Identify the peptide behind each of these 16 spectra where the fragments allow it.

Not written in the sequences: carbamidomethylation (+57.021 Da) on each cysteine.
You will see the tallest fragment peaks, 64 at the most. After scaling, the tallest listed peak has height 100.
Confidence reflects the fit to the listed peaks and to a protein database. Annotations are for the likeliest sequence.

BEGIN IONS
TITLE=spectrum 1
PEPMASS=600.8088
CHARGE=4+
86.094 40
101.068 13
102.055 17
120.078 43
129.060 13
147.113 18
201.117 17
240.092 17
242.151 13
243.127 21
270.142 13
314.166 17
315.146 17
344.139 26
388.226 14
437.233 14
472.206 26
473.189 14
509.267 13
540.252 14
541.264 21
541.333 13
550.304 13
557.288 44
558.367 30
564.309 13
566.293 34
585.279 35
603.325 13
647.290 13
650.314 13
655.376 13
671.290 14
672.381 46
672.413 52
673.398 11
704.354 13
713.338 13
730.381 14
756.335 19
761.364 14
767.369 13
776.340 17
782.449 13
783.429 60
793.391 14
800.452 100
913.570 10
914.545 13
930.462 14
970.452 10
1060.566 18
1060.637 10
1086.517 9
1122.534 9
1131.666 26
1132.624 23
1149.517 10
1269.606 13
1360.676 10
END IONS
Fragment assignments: 86.094 is imm. L/I, 102.055 is imm. E, 120.078 is imm. F, 147.113 is y1, 242.151 is b3, 472.206 is b5, 541.333 is y5-NH3, 558.367 is y5, 585.279 is b6, 655.376 is y6-NH3, 672.413 is y6, 713.338 is b7, 783.429 is y7-NH3, 800.452 is y7, 1122.534 is b11-H2O, 1131.666 is y10, 1269.606 is b12
Likeliest peptide: GAIDDLQQGELEAFIQNLNLAK
Probability correct: 0.90
Bonds covered: 9 of 21
Species: Homo sapiens
Measured neutral mass: 2399.206 Da

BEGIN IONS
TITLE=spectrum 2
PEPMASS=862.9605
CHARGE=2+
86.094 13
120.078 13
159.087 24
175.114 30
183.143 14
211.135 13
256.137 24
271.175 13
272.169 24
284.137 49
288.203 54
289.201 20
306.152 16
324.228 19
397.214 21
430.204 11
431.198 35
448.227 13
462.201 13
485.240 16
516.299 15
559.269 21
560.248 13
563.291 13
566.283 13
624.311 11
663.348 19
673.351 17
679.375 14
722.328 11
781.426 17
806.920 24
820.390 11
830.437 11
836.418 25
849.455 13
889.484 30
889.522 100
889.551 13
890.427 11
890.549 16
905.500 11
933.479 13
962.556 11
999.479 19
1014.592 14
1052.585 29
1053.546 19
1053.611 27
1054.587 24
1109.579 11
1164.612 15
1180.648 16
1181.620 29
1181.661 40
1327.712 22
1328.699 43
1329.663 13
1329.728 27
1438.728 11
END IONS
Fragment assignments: 86.094 is imm. L/I, 120.078 is imm. F, 271.175 is y2-NH3, 288.203 is y2, 324.228 is PII internal, 559.269 is PWFQ internal, 566.283 is y4, 679.375 is y5, 722.328 is PWFQY internal, 889.522 is y7, 1052.585 is y8, 1180.648 is y9, 1181.661 is y9 iso1, 1327.712 is y10
Likeliest peptide: IPWFQYPIIYDIR at M+1
Probability correct: 0.90
Bonds covered: 7 of 12
Measured neutral mass: 1723.906 Da (M+1 peak)

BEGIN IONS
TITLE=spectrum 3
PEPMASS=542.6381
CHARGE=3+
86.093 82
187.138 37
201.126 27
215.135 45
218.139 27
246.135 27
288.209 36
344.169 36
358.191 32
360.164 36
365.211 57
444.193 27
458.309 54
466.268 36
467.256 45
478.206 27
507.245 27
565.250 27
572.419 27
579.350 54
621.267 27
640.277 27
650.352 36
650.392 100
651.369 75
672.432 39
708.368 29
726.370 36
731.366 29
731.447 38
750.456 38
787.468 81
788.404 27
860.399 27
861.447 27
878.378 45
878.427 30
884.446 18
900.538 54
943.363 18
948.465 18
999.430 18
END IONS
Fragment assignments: 86.093 is imm. L/I, 458.309 is y4, 672.432 is y6, 708.368 is b7-H2O, 726.370 is b7, 787.468 is y7, 900.538 is y8
Likeliest peptide: QNVDGLVLDTLAVIR
Probability correct: 0.90
Bonds covered: 4 of 14
Species: Homo sapiens
Measured neutral mass: 1624.892 Da

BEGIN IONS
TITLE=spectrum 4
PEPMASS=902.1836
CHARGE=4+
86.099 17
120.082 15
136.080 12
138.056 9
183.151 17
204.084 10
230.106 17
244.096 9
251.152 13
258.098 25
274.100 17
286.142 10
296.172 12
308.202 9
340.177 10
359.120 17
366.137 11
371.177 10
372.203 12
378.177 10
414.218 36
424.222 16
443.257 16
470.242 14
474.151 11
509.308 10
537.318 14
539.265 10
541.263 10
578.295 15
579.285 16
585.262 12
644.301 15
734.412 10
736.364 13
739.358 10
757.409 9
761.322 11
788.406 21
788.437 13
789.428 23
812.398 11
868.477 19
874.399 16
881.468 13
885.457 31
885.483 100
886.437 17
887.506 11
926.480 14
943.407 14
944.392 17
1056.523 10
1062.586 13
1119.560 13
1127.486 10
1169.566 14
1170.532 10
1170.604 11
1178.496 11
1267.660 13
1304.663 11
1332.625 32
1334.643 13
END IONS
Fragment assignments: 86.099 is imm. L/I, 120.082 is imm. F, 414.218 is b3, 788.406 is y7, 885.457 is y8, 926.480 is b8, 1119.560 is y10, 1169.566 is b10, 1332.625 is b11
Likeliest peptide: YLHLLDGNENYPCLVDADGDVISFPPITNSEK
Probability correct: 0.60
Not ruled out: another sequence or form [0.40]
Measured neutral mass: 3604.705 Da

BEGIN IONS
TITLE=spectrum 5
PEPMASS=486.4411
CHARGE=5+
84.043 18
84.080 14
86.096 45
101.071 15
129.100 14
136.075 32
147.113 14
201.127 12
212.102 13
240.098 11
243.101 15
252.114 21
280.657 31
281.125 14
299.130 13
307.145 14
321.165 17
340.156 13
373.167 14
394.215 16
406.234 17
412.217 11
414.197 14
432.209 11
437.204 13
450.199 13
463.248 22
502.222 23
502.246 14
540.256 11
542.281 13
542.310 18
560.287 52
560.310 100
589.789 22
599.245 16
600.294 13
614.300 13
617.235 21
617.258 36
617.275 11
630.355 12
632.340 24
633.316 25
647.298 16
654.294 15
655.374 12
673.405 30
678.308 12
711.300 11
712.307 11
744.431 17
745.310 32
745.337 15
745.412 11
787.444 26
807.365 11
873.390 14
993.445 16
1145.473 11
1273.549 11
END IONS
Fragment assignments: 84.080 is imm. K-NH3, 86.096 is imm. L/I, 101.071 is imm. Q, 147.113 is y1, 243.101 is b4-NH3(2+), 280.657 is y6(2+), 406.234 is y4, 414.197 is PGTSA internal, 463.248 is y5, 502.222 is b4, 560.310 is y6, 599.245 is b5-H2O, 617.258 is b5, 655.374 is y7-H2O, 744.431 is y8, 745.310 is b6, 1145.473 is b10, 1273.549 is b11
Likeliest peptide: SREEDQQASNQPNSIALPGTSAK
Probability correct: 0.90
Bonds covered: 10 of 22
Species: Homo sapiens
Measured neutral mass: 2427.169 Da

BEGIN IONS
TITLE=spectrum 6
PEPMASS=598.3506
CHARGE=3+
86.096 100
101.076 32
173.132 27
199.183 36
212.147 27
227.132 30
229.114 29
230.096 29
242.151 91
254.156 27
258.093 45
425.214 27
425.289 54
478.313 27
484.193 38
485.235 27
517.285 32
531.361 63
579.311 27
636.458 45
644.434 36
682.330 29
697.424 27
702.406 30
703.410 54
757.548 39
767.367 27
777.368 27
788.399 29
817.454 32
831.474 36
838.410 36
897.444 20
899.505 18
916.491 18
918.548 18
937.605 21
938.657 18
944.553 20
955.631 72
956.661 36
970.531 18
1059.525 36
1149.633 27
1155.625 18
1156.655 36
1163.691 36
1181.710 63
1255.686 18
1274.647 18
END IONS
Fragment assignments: 86.096 is imm. L/I, 242.151 is b3, 478.313 is y9(2+), 644.434 is y6, 838.410 is b8, 937.605 is y9-H2O, 955.631 is y9, 1163.691 is y11-H2O, 1181.710 is y11
Likeliest peptide: AGLLPCPEPTIISAILK
Probability correct: 0.90
Bonds covered: 4 of 16
Species: Homo sapiens
Measured neutral mass: 1792.030 Da

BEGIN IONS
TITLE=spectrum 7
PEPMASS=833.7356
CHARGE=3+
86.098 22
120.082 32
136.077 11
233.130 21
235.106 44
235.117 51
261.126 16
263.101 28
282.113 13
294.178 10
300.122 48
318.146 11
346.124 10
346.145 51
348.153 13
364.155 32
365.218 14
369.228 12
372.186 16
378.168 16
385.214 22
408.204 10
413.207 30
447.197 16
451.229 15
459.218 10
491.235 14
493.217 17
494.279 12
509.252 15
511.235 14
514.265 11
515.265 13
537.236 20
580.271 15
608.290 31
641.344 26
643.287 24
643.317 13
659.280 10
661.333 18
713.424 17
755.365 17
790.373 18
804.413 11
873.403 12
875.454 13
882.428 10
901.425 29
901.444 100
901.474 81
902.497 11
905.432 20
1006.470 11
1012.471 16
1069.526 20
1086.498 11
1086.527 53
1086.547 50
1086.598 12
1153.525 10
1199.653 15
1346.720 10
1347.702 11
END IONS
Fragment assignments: 86.098 is imm. L/I, 120.082 is imm. F, 136.077 is imm. Y, 235.106 is a2, 263.101 is b2, 294.178 is y2, 346.145 is b3-H2O, 348.153 is FEA internal, 364.155 is b3, 365.218 is y3, 378.168 is TEF internal, 413.207 is PSDI internal, 451.229 is y7(2+), 493.217 is b4-H2O, 515.265 is y8(2+), 537.236 is PYFE internal, 901.444 is y7, 1006.470 is b9-H2O, 1012.471 is y8-NH3, 1086.527 is y9, 1153.525 is b10
Likeliest peptide: DFTFPSDITEFLGQPYFEAFK
Probability correct: 0.90
Bonds covered: 8 of 20
Species: Homo sapiens
Measured neutral mass: 2498.185 Da

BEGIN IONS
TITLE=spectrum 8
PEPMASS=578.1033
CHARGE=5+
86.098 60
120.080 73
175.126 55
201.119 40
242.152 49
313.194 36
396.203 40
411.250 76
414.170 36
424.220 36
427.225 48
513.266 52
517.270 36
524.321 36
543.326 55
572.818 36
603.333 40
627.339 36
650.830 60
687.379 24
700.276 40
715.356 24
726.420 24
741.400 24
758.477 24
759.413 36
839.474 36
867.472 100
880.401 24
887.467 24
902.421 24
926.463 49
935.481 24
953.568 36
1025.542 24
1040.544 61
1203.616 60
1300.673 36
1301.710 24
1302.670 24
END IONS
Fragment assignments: 86.098 is imm. L/I, 120.080 is imm. F, 242.152 is b2, 411.250 is y3, 524.321 is y4, 650.830 is y11(2+), 715.356 is b6-NH3, 839.474 is y7, 887.467 is b8-NH3, 926.463 is y16-H2O(2+), 935.481 is y16(2+), 1040.544 is y9, 1203.616 is y10, 1300.673 is y11
Likeliest peptide: IQLTFEATLQQLEAPYNSDTVLVHR
Probability correct: 0.90
Bonds covered: 8 of 24
Species: Homo sapiens
Measured neutral mass: 2885.480 Da

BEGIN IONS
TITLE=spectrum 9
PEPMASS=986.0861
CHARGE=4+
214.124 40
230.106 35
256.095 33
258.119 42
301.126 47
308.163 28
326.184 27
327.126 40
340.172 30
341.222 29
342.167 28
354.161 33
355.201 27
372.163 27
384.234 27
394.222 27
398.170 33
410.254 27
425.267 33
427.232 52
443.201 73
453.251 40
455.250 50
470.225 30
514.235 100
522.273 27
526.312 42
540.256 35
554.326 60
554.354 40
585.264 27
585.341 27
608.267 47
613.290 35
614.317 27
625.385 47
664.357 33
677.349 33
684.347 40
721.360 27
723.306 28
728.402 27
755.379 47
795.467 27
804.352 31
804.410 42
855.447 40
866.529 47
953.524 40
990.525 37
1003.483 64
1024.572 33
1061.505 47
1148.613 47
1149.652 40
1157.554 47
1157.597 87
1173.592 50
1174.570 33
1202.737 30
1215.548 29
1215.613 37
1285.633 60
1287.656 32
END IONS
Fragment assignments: 425.267 is y3, 526.312 is b5, 953.524 is y8, 1024.572 is y9, 1202.737 is b12-H2O
Likeliest peptide: MAPLLLQLAVLGAALAAAALVLISIVAFTTATKMPALHR
Probability correct: 0.60
Not ruled out: another sequence or form [0.40]
Measured neutral mass: 3940.315 Da

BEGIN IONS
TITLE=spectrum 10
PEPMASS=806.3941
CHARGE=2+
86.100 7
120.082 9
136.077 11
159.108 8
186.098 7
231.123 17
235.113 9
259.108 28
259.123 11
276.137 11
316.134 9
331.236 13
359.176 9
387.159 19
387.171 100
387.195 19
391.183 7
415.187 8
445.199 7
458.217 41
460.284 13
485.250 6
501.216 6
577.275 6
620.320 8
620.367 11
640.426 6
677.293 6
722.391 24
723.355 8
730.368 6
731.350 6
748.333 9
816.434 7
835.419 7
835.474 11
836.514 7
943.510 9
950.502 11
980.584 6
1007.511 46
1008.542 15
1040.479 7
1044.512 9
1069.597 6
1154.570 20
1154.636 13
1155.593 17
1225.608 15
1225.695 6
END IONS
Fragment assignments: 120.082 is imm. F, 259.108 is b2, 276.137 is AFG internal, 331.236 is y3, 359.176 is a3, 387.171 is b3, 460.284 is y4, 722.391 is y6, 835.474 is y7, 950.502 is y8, 1007.511 is y9, 1154.570 is y10, 1225.608 is y11
Likeliest peptide: [-17.0265]-QFQAFGDLFDEAIK
Probability correct: 0.90
Bonds covered: 9 of 13
Species: Homo sapiens
Measured neutral mass: 1610.774 Da

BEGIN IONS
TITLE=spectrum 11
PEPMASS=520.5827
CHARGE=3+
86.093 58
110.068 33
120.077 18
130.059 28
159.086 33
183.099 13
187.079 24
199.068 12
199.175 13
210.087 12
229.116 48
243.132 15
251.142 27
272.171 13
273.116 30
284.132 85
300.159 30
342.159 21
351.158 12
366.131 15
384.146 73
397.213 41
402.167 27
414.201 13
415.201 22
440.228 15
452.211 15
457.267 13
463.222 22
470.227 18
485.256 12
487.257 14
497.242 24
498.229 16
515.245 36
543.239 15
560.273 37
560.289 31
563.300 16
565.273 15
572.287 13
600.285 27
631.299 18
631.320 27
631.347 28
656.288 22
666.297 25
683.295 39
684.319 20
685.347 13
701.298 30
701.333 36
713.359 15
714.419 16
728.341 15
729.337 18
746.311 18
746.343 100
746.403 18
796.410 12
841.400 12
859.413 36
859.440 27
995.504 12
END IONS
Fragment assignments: 110.068 is imm. H, 199.068 is b2-H2O, 284.132 is y2, 384.146 is b4-H2O, 397.213 is y3, 402.167 is b4, 415.201 is WLD internal, 463.222 is LDAY internal, 497.242 is b5-H2O, 498.229 is b5-NH3, 515.245 is b5, 560.289 is y4, 631.320 is y5, 701.333 is b6, 728.341 is y6-H2O, 746.343 is y6, 796.410 is b7-H2O, 859.440 is y7
Likeliest peptide: ESGQLWLDAYLHQ
Probability correct: 0.99
Bonds covered: 8 of 12
Species: Homo sapiens
Measured neutral mass: 1558.726 Da

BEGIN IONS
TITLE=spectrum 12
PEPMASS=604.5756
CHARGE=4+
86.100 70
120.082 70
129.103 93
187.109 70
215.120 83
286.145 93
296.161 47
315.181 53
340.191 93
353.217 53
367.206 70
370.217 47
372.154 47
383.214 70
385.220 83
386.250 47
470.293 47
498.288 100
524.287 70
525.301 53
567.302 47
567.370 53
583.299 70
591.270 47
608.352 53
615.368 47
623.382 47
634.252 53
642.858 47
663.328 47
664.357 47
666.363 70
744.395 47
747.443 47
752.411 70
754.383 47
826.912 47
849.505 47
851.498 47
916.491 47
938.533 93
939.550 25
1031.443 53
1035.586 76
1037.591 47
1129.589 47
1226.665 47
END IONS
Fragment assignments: 86.100 is imm. L/I, 129.103 is y1-H2O, 187.109 is a2, 367.206 is b4-H2O, 385.220 is b4, 498.288 is b5, 623.382 is y5, 851.498 is y7, 938.533 is y8, 1035.586 is y9
Likeliest peptide: VDLGIPLELWDEPSVEVTYLK
Probability correct: 0.90
Bonds covered: 6 of 20
Species: Homo sapiens
Measured neutral mass: 2414.273 Da

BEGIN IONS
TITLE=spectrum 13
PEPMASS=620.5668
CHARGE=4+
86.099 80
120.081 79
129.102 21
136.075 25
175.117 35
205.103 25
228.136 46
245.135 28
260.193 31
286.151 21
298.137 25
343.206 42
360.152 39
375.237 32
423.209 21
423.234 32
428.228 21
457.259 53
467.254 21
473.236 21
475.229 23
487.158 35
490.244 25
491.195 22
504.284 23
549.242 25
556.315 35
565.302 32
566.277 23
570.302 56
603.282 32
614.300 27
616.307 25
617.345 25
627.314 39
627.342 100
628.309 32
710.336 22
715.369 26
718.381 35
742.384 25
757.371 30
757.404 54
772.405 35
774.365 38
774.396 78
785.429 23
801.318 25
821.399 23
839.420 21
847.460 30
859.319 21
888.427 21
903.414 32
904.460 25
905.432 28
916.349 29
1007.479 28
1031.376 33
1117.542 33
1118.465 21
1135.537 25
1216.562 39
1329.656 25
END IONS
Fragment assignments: 86.099 is imm. L/I, 129.102 is y1-H2O, 136.075 is imm. Y, 228.136 is b3, 260.193 is y2, 504.284 is YLNL internal, 556.315 is b6, 616.307 is prec-NH3(4+), 617.345 is y5, 627.342 is b7, 742.384 is b8, 847.460 is y7, 888.427 is b9-NH3, 905.432 is b9, 1007.479 is y8, 1117.542 is y19-H2O(2+), 1135.537 is y9, 1329.656 is y11-H2O
Likeliest peptide: AGVLSQADYLNLVQCETLEDLK
Probability correct: 0.90
Bonds covered: 10 of 21
Species: Homo sapiens
Measured neutral mass: 2478.238 Da

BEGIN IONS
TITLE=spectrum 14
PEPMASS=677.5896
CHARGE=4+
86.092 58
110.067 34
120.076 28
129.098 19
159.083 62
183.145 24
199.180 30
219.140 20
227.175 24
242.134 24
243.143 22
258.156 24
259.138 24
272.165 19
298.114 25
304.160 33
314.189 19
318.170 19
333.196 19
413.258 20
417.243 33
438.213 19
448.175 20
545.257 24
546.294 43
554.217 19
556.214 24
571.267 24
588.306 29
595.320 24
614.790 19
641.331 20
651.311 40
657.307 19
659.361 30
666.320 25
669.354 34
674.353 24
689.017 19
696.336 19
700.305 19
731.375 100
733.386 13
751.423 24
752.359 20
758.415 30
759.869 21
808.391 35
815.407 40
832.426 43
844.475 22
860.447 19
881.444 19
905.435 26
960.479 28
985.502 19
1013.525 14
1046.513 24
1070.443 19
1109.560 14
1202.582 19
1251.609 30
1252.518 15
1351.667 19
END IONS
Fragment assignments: 199.180 is a2, 227.175 is b2, 304.160 is y2, 413.258 is b3, 417.243 is y3, 546.294 is y4, 674.353 is y5, 731.375 is y6, 815.407 is y7-NH3, 832.426 is y7, 985.502 is y9-NH3, 1202.582 is y11
Likeliest peptide: ILWVDENNLTAHVEAGITGQELER
Probability correct: 0.90
Bonds covered: 9 of 23
Species: Homo sapiens
Measured neutral mass: 2706.329 Da

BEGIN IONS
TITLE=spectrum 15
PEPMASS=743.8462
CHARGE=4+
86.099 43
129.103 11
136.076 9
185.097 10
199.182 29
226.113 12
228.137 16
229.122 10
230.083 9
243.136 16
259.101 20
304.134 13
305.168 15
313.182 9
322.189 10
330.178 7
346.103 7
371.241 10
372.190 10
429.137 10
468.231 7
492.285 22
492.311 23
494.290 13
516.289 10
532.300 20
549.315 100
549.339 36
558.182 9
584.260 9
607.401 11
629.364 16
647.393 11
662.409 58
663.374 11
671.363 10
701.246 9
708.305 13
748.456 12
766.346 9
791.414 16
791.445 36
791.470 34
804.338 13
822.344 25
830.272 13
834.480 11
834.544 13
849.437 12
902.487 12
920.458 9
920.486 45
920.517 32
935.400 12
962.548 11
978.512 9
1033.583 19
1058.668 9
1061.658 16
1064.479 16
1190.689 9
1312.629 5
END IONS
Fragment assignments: 86.099 is imm. L/I, 136.076 is imm. Y, 199.182 is a2, 228.137 is LGG internal, 305.168 is y2-NH3, 322.189 is y2, 492.285 is y4, 532.300 is y5-NH3, 549.315 is y5, 629.364 is b6-H2O, 662.409 is y6, 791.445 is y7, 902.487 is y8-H2O, 920.486 is y8, 1033.583 is y9
Likeliest peptide: LIYGTVTEDNEEEDDDTLEELGGLFR
Probability correct: 0.90
Bonds covered: 7 of 25
Species: Homo sapiens
Measured neutral mass: 2971.356 Da

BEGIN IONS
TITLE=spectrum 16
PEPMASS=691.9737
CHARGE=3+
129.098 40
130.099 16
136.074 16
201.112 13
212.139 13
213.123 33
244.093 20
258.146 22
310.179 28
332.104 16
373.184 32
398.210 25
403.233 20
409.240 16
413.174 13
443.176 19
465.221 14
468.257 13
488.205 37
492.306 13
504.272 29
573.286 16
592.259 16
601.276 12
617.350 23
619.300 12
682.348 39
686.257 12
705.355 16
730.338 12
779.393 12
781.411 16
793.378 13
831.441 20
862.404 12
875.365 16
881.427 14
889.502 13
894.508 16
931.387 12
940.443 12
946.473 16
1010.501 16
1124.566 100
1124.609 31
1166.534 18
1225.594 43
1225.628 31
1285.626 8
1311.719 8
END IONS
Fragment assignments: 136.074 is imm. Y, 403.233 is y3, 465.221 is y8-NH3(2+), 504.272 is y4, 592.259 is b5-H2O, 617.350 is y5, 831.441 is y7, 946.473 is y8
Likeliest peptide: FYVEACDDGADDVLTIDR
Probability correct: 0.90
Bonds covered: 5 of 17
Species: Homo sapiens
Measured neutral mass: 2072.899 Da

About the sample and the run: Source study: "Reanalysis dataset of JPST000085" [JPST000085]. Sample source (organism): Homo sapiens. Deep single-shot proteome profiling of a human induced pluripotent stem cell line using a two-meter monolithic silica C18 capillary column without prefractionation. There are no experimental groups; runs appear to be repeated analyses of three samples. Digestion of the proteins employed trypsin. For these measurements the instrument was TripleTOF 5600.